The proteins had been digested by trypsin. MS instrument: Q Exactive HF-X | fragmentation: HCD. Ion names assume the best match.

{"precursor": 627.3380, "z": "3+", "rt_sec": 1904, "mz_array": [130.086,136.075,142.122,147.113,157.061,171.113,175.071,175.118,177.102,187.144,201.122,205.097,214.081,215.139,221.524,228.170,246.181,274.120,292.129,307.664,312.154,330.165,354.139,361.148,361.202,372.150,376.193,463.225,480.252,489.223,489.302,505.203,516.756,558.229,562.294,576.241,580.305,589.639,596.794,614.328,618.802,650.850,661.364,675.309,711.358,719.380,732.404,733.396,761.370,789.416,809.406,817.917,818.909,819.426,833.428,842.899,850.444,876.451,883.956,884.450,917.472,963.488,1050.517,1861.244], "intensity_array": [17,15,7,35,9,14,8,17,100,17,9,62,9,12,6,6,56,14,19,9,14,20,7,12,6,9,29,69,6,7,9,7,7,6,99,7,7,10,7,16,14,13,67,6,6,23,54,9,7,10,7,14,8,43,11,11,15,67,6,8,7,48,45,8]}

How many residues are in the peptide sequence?
The peptide is 16 residues long.

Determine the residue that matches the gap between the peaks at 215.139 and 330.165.
A difference of 115.026 is observed; it matches aspartate (D), residue mass 115.027.

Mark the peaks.
130.086 y1-17; 136.075 immonium Y; 147.113 y1; 187.144 a2; 215.139 b2; 228.170 y2-18; 246.181 y2; 312.154 b3-18; 330.165 b3; 361.202 y3; 376.193 b7^2; 480.252 HKDV internal; 489.302 y4; 562.294 b5-18; 580.305 b5; 589.639 y15^3; 650.850 y11^2; 719.380 y12^2; 789.416 y6; 809.406 b14-17^2; 817.917 b14^2; 833.428 y14^2; 850.444 b8; 883.956 y15^2; 884.450 y15^2 M+1; 917.472 y7

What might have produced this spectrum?
LTDIHGNVLQYHKDVK, 0.99